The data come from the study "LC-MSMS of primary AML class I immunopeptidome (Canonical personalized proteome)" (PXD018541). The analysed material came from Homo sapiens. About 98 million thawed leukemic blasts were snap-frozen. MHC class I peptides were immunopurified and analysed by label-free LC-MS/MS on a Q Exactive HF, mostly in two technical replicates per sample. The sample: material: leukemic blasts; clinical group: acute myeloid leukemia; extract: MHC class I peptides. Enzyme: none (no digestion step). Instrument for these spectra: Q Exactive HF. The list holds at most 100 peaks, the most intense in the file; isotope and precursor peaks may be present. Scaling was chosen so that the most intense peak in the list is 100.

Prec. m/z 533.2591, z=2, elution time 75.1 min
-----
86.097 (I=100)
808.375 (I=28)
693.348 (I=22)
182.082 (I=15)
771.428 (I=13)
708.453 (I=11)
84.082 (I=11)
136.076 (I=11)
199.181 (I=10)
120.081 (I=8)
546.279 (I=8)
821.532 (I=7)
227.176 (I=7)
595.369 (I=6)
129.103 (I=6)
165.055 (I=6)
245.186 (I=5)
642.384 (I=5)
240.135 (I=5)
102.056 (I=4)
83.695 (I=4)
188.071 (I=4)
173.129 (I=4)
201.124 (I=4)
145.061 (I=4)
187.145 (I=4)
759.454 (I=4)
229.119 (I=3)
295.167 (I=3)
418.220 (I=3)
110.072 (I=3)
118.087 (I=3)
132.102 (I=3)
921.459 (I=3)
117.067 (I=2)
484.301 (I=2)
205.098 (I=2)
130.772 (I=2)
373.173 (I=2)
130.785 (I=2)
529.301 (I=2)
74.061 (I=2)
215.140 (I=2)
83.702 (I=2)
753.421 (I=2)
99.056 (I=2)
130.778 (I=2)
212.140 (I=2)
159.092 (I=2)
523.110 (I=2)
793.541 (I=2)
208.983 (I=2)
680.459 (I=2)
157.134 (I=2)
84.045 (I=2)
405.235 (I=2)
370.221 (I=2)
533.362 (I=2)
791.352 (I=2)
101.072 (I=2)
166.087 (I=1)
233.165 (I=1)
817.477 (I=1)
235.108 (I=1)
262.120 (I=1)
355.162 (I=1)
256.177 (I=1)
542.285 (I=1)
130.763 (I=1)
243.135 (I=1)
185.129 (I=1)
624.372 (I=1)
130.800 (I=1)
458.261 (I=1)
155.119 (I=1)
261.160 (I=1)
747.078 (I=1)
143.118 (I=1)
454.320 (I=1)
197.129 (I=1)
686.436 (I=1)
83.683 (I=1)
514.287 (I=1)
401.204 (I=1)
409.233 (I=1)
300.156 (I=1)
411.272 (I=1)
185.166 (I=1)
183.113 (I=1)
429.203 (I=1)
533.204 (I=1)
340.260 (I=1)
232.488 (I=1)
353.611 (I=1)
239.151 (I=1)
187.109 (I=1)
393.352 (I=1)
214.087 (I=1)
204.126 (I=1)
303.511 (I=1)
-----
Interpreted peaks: 205.10 (y(1) +W), 262.12 (y(2) +G), 418.22 (y(3) +R), 546.28 (y(4) +Q), 693.35 (y(5) +F), 808.38 (y(6) +D), 921.46 (y(7) +L), 145.06 (b(2) +GS), 373.17 (b(4) +LD), 791.35 (y(6)-NH3), 240.14 (b(3)-H2O), 355.16 (b(4)-H2O), 117.07 (a(2)), 173.13 (SL-CO internal), 183.11 (SL-H2O internal), 201.12 (SL internal), 229.12 (LD internal), 84.05 (immonium Q-NH3), 86.10 (immonium L/I), 101.07 (immonium Q), 120.08 (immonium F), 159.09 (immonium W)
Suggested sequence: GSLDFQRGW
Estimated probability: 99%
Chemical formula: C48H68N14O14
Calculated monoisotopic mass: 1064.5039 Da
Bonds covered: 7 of 8
From protein: Angiopoietin-1 (ANGPT1, Q15389)
Taxon: Homo sapiens
Precursor neutral mass: 1064.504 Da
Stretches of unproven order: G1-S2